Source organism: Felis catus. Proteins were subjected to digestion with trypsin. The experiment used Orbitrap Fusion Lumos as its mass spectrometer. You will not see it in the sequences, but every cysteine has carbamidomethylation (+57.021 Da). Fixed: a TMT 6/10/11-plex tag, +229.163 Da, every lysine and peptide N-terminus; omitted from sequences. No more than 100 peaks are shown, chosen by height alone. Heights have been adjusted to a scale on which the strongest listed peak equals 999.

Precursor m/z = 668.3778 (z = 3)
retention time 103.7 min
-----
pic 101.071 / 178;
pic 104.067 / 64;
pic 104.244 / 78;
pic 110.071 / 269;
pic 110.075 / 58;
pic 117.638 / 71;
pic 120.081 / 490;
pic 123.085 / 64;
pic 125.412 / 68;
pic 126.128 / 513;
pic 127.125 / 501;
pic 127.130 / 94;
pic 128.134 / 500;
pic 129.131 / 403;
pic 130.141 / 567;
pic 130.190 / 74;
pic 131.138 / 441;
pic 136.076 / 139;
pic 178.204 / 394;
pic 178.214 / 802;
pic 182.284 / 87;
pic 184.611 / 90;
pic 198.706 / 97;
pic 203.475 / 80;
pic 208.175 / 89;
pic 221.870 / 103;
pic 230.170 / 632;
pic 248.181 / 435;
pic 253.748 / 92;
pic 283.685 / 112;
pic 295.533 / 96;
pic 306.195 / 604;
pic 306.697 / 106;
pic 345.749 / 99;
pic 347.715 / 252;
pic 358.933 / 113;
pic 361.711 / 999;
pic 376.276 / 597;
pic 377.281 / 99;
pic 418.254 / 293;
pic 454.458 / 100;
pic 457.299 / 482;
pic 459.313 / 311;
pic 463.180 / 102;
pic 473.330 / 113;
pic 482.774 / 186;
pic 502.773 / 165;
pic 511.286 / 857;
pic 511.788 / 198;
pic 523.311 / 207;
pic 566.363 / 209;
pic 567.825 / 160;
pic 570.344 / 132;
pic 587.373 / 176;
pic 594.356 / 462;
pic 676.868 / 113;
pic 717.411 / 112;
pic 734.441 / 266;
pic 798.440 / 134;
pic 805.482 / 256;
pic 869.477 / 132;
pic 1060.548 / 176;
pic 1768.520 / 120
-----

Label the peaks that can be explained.
101.071 [imm. Q] | 110.071 [imm. H] | 120.081 [imm. F] | 126.128 [tag reporter] | 127.125 [tag reporter] | 127.130 [tag reporter] | 128.134 [tag reporter] | 129.131 [tag reporter] | 130.141 [tag reporter] | 131.138 [tag reporter] | 230.170 [intact tag] | 361.711 [b4 2+] | 376.276 [y1] | 377.281 [y1 iso1] | 418.254 [b5 2+] | 457.299 [b2] | 459.313 [y2-CH4SO] | 482.774 [b6 2+] | 502.773 [b7-NH3 2+] | 511.286 [b7 2+] | 511.788 [b7 2+ iso1] | 523.311 [y2] | 566.363 [a3] | 567.825 [b8 2+] | 587.373 [y3-CH4SO] | 594.356 [b3] | 734.441 [y4-CH4SO] | 798.440 [y4] | 805.482 [y5-CH4SO] | 869.477 [y5]

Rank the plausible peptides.
LNHQLEGLAFQM(ox)K
Match probability: 99%
Runners-up: none close

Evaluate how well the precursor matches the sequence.
Taking 668.3765 as the calculated m/z, the error equals +2.0 ppm.

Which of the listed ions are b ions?
b2, b3, b4, b5, b6, b7 and b8.

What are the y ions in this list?
y1, y2, y4 and y5.

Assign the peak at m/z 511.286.
m/z 511.286 is due to b7 2+, that is, the first 7 residues (LNHQLEG), charge 2+.